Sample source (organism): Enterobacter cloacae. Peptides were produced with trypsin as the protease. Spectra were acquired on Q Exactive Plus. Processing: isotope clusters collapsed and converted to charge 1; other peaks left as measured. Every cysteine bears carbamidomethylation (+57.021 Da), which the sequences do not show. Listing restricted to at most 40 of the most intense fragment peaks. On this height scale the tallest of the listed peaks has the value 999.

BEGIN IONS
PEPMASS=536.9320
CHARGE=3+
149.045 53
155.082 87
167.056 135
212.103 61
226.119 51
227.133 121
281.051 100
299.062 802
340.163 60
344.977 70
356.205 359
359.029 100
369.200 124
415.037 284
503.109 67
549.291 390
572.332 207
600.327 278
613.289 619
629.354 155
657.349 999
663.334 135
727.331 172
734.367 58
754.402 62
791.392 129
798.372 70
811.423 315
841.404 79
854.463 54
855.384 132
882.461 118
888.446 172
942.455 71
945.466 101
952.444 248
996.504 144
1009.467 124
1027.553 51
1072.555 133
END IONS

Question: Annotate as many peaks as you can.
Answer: y(3) +HGR at 369.200 | y(5) +PM[+15.9949] at 613.289 | y(6) +N at 727.331 | y(7) +A at 798.372 | y(8) +G at 855.384 | y(9) +P at 952.444 | y(10) +G at 1009.467 | b(4) at 356.205 | b(5)++ +P at 227.133 | b(6) +F at 600.327 | b(7) +G at 657.349 | b(8) +P at 754.402 | b(9) +G at 811.423 | b(10) +A at 882.461 | b(11) +N at 996.504 | y(5)-CH4SO at 549.291 | y(6)-CH4SO at 663.334 | y(7)-CH4SO at 734.367 | y(8)-CH4SO at 791.392 | y(9)-CH4SO at 888.446 | y(10)-CH4SO at 945.466 | a(6) at 572.332 | a(7) at 629.354 | a(10) at 854.463 | int(GP) at 155.082 | int(NP) at 212.103 | int(GAP) at 226.119 | int(PGAN) at 340.163

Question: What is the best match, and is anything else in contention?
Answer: RAGAPFGPGANPM[+15.9949]HGR (prob. 0.99)

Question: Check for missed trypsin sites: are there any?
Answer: Cleavage was missed after R1, for a total of 1.

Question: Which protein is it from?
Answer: Formate acetyltransferase (WP5S18C02_16880, A0A6S5JQE4), residues 625 to 640; number of other genes with the same peptide: 2.

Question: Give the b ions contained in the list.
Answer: b4, b5, b6, b7, b8, b9, b10 and b11.